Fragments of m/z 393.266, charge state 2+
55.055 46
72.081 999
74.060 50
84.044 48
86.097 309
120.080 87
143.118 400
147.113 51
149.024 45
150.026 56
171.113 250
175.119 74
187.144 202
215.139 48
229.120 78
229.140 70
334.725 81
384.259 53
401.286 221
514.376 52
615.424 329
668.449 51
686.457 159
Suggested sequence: VATIIIR
Chance of being right: 0.50
Lower-ranked matches: VATLILR (0.50)
The sequence fits with Ile and with Leu.
Measured neutral mass: 784.517 Da
Peak labels, taking the likeliest candidate: y1 175.119, y3 401.286, y4 514.376, y5 615.424, y6 686.457, b2 171.113, y6-H2O 668.449, y6-H2O^2 334.725, a2 143.118, parent-H2O^2 384.259, TI-CO internal 187.144, TI internal 215.139, immonium V 72.081, immonium T 74.060, immonium L/I 86.097

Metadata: Source organism: Caenorhabditis elegans. Proteins were cut into peptides with trypsin. Spectra from Q Exactive HF, fragmentation method HCD.